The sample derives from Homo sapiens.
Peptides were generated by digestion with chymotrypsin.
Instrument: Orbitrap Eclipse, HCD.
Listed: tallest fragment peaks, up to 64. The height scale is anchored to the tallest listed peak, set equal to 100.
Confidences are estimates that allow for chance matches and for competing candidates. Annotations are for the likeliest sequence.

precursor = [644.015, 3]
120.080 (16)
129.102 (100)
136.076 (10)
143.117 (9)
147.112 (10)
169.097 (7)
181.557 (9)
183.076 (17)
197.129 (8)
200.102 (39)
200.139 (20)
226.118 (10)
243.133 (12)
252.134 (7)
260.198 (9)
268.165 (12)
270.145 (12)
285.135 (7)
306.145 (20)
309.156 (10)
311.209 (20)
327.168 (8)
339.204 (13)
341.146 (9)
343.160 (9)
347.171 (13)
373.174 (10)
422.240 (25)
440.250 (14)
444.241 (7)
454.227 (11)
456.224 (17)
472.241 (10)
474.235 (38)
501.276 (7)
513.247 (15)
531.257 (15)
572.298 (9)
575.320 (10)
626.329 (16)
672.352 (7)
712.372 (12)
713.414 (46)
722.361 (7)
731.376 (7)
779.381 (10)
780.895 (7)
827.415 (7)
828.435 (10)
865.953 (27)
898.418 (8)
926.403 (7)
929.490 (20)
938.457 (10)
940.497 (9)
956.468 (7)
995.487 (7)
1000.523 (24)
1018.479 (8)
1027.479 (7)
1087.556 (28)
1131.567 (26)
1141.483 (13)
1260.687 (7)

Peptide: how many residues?
18 residues long.

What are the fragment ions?
147.112 (y1 +K), 260.198 (y2 +I), 713.414 (y6), 828.435 (y7 +D), 929.490 (y8 +T), 1000.523 (y9 +A), 1131.567 (y10 +M), 780.895 (y14++), 865.953 (y16++ +GL), 200.139 (b2 +AK), 572.298 (b6), 501.276 (b10++), 722.361 (b14++), 779.381 (b15++ +N), 129.102 (y1-H2O), 120.080 (b3-H2O++), 440.250 (b5-NH3), 827.415 (b16-NH3++), 341.146 (internal PEN), 454.227 (internal PENI), 474.235 (internal DVKM)

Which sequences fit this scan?
AKGLSDVKMATDPENIIK
Estimated confidence: 99%

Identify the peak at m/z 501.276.
The signal at m/z 501.276 is annotated b10++: the first 10 residues (AKGLSDVKMA), charge 2+.